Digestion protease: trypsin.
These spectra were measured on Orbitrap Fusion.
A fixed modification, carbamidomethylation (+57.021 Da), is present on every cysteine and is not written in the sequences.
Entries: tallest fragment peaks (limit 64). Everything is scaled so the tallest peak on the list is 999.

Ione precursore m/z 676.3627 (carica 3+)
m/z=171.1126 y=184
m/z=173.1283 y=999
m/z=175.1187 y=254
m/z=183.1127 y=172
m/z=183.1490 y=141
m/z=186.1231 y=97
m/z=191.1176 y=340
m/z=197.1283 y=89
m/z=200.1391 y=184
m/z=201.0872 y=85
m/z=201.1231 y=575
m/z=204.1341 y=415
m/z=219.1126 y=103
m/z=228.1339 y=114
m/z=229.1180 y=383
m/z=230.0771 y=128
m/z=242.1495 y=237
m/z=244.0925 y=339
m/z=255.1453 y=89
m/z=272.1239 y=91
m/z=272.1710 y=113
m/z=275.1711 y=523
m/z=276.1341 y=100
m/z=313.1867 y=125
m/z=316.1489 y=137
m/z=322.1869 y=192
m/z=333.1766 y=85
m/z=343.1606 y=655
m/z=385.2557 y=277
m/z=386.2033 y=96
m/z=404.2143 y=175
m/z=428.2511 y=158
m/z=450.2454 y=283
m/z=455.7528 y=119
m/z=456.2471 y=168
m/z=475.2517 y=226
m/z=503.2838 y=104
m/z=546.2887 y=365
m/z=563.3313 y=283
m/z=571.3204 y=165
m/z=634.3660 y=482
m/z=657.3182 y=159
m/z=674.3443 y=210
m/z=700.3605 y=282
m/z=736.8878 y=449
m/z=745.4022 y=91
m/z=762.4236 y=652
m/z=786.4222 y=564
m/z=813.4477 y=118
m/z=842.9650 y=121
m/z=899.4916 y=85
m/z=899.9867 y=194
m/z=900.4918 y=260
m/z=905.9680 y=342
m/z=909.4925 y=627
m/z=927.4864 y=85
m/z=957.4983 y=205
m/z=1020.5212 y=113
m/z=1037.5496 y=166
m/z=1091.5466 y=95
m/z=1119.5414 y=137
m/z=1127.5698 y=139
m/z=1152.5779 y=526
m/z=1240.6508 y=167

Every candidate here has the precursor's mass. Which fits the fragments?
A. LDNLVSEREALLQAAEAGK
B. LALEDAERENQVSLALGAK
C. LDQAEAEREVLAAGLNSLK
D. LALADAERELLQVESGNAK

Answer: A
Matched b and y ion counts: 17 for A, 2 for B, 3 for C and 2 for D.

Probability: 0.99
Labelled peaks: 186.1231 [y_2-H2O]; 200.1391 [internal-NL-CO]; 201.0872 [internal-EA]; 201.1231 [a_2]; 204.1341 [y_2]; 228.1339 [internal-NL]; 229.1180 [b_2]; 230.0771 [internal-DN]; 242.1495 [internal-LQ]; 272.1239 [internal-AAE]; 275.1711 [y_3]; 313.1867 [internal-LQA]; 316.1489 [internal-VSE]; 343.1606 [b_3]; 386.2033 [y_4-H2O]; 404.2143 [y_4]; 428.2511 [a_4]; 456.2471 [b_4]; 475.2517 [y_5]; 546.2887 [y_6]; 657.3182 [y_7-NH3]; 674.3443 [y_7]; 736.8878 [y_14 2+]; 786.4222 [y_15 2+]; 842.9650 [y_16 2+]; 899.4916 [a_8]; 899.9867 [y_17 2+]; 900.4918 [y_17 2+ M+1]; 927.4864 [b_8]; 957.4983 [y_18 2+]; 1127.5698 [b_10]; 1240.6508 [b_11]
Likely also present: AFGTELGRDATPLEADLPR (3+, m/z 677.02): 175.1187 [y_1]; 219.1126 [b_2]; 272.1710 [y_2]; 276.1341 [b_3]; 385.2557 [y_3]; 571.3204 [y_5]; 700.3605 [y_6]; 813.4477 [y_7]; 1119.5414 [b_11]